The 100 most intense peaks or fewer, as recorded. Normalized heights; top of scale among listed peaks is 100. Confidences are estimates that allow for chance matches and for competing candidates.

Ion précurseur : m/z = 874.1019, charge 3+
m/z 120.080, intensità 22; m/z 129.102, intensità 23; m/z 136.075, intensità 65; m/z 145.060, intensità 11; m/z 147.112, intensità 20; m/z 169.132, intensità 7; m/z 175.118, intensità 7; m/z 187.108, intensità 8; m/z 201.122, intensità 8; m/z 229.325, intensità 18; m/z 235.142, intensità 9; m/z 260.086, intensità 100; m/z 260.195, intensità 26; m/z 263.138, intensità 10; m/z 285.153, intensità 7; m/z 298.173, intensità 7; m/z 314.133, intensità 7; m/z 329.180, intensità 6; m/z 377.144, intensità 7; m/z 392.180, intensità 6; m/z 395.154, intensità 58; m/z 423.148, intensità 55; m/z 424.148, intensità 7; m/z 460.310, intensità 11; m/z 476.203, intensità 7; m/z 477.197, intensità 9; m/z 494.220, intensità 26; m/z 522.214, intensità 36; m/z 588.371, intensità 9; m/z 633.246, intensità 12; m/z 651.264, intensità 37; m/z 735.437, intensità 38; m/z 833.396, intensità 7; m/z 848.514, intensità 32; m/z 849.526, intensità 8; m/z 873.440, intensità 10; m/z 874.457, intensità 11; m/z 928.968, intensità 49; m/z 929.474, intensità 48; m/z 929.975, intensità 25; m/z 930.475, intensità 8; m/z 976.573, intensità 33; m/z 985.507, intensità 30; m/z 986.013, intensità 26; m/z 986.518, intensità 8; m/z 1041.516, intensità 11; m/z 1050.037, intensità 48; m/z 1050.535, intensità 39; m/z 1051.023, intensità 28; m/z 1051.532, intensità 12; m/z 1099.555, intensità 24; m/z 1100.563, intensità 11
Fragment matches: 147.112 [y1 +K] | 260.195 [y2 +L] | 460.310 [y4 +TV] | 588.371 [y5 +Q] | 735.437 [y6 +F] | 848.514 [y7 +I] | 976.573 [y8 +Q] | 928.968 [y18^2] | 985.507 [y19^2 +I] | 1050.037 [y20^2 +E] | 1099.555 [y21^2 +V] | 145.060 [b2 +SG] | 260.086 [b3 +D] | 423.148 [b4 +Y] | 522.214 [b5 +V] | 651.264 [b6 +E] | 129.102 [y1-H2O] | 1041.516 [y20-NH3^2] | 633.246 [b6-H2O] | 395.154 [a4] | 494.220 [a5] | 187.108 [int(SV)] | 201.122 [int(SI)] | 235.142 [int(YV-CO)] | 263.138 [int(YV)] | 285.153 [int(GGVA)] | 329.180 [int(SIQ)] | 392.180 [int(YVE)] | 120.080 [Imm-F] | 136.075 [Imm-Y] | 424.148 [b4 iso1] | 929.474 [y18^2 iso1] | 929.975 [y18^2 iso2] | 930.475 [y18^2 iso3] | 986.013 [y19^2 iso1] | 986.518 [y19^2 iso2] | 1050.535 [y20^2 iso1]
Shortlist:
1. SGDYVEIGGVAGSVDSIQIFQTVLK with a potassium ion in place of a proton (+37.956 Da); the site is not settled: 90%
Protein match: Small-conductance mechanosensitive channel (VC_0480, Q9KUN5)
Organism: Vibrio cholerae
Precursor neutral mass: 2619.284 Da

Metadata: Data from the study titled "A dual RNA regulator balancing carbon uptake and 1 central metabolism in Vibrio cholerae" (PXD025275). The sample was prepared from Vibrio cholerae O1 biovar El Tor str. N16961. The sample: material: cell lysate immunoprecipitate; genotype: wild type with SPA-tagged vcdP over-expression plasmid; treatment: anti-FLAG pull-down; medium: LB; time: mid-log phase. The protease used was trypsin. Acquisition: HCD on Q Exactive Plus.